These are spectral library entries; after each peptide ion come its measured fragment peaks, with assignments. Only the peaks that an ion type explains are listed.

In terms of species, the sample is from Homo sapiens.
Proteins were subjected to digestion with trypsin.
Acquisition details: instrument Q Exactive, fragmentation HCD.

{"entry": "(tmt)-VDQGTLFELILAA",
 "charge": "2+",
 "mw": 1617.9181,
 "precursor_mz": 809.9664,
 "ions": [[120.081,41,"imm. F"],[199.180,2,"LI-CO internal"],[227.175,3,"LI internal"],[230.169,5,"tag ion"],[277.118,25,"FE internal"],[329.239,3,"b1"],[390.200,4,"LFE internal"],[444.264,17,"b2"],[572.324,4,"b3"],[629.344,4,"b4"],[702.397,3,"a5"],[712.380,27,"b5-H2O"],[730.392,47,"b5"],[815.483,4,"a6"],[825.467,11,"b6-H2O"],[843.477,100,"b6"],[990.541,16,"b7"],[1091.592,10,"a8"],[1119.587,87,"b8"],[1204.669,3,"a9"],[1232.673,24,"b9"]]}
Estimated probability: 99%